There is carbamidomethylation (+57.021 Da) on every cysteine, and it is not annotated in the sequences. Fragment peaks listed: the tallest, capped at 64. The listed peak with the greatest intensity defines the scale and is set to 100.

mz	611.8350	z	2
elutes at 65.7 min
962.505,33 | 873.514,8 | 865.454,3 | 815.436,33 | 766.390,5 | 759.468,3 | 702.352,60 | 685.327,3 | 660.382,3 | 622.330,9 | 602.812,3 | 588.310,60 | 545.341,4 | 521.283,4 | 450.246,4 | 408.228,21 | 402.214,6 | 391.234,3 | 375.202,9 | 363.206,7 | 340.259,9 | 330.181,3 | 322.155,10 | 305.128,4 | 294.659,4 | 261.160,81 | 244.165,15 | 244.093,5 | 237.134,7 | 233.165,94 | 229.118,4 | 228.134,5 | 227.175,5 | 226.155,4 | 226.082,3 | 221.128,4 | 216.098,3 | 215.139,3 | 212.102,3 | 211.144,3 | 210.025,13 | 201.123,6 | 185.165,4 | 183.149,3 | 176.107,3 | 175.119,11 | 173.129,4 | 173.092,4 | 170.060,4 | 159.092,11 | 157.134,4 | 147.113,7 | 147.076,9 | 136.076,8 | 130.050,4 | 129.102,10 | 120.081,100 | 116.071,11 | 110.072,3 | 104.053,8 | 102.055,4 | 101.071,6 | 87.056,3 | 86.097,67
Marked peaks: 175.119: y1 | 588.310: y5 | 294.659: y5 2+ | 702.352: y6 | 815.436: y7 | 962.505: y8 | 261.160: b2 | 408.228: b3 | 685.327: y6-NH3 | 233.165: a2 | 212.102: int(NP) | 216.098: int(TN) | 228.134: int(IN) | 375.202: int(FIN) | 86.097: L/I immonium | 87.056: N immonium | 120.081: F immonium
Ranking:
  FLFINPTNTR (98%)
PTMs: none
Theoretical neutral mass: 1221.6506 Da
Precursor mass error: +4.0 ppm
Bond coverage: 5 of 9
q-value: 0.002
Protein match: VWFA domain-containing protein (PLOB_00043972, A0ABN8PIT9)
Position in protein: 69-78

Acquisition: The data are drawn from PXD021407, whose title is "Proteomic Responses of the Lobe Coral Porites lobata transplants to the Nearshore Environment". The specimen is from Porites lobata. Experimental condition: material: coral fragment; extract: host S9 post-mitochondrial protein fraction, tryptic digest. The proteins had been digested by trypsin. Acquisition: HCD on Q Exactive.